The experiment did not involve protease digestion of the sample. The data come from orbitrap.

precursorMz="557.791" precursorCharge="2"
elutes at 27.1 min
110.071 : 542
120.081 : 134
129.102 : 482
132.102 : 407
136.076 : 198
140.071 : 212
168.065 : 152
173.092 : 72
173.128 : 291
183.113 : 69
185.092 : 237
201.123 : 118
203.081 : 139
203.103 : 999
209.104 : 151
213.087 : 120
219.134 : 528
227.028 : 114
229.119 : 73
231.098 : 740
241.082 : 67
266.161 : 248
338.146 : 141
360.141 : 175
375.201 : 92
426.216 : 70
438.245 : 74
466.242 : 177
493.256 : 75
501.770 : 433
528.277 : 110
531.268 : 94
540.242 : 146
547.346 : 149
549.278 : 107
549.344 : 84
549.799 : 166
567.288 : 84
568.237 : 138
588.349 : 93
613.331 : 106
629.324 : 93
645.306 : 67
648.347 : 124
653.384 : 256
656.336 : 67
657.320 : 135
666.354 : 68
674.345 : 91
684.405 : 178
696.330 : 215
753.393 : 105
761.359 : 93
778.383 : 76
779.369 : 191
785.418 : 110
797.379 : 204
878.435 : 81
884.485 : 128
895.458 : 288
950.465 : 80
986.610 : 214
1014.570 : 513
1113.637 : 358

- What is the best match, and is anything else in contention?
  TEEAHKTVSL, confident, 99%

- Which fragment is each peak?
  [(203.103, "a2+"), (231.098, "b2+"), (110.071, "imm H"), (219.134, "y2+"), (132.102, "y1+"), (266.161, "int. HK"), (696.330, "b6+"), (797.379, "b7+"), (779.369, "b7-H2O+"), (684.405, "y6+"), (466.242, "int. EAHK"), (360.141, "b3+"), (209.104, "int. AH"), (547.346, "y5+"), (540.242, "a5+"), (338.146, "int. EAH"), (568.237, "b5+"), (884.485, "y8+"), (213.087, "b2-H2O+"), (201.123, "y2-H2O+"), (549.278, "precursor-NH3++"), (878.435, "b8-H2O+"), (438.245, "int. AHKT")]